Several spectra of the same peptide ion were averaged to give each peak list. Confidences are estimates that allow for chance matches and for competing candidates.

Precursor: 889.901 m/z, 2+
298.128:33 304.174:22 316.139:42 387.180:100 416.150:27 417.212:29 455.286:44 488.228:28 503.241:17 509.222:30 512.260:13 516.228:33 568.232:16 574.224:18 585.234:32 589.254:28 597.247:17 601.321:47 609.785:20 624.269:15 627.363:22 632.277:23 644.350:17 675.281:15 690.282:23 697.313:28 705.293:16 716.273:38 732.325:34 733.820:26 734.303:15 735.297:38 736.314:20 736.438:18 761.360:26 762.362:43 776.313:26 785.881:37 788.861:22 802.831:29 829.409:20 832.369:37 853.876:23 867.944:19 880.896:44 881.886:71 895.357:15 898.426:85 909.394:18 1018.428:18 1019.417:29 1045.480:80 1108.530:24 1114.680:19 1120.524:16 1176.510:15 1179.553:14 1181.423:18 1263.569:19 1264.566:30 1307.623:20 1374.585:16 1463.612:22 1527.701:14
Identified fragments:
y3	417.212
y5	601.321
y6	761.360
y7	898.426
y8	1045.480
y9	1176.510
y10	1263.569
y10^2+	632.277
y12	1463.612
y12^2+	732.325
y13^2+	788.861
y14^2+	832.369
b3	316.139
b4	387.180
b5	516.228
b7	734.303
b9	1018.428
b14^2+	802.831
y11-H2O	1374.585
b3-H2O	298.128
b6-H2O	585.234
b7-H2O	716.273
a5	488.228
precursor-H2O^2+	880.896
Best hit: DSLAESMFHC[Carbamidomethyl]ALNQR
How sure: near certain
Alternative assignments: none in contention
Modifications: carbamidomethylation on C10

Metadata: Sample species: Zea mays. Fragmented using CID.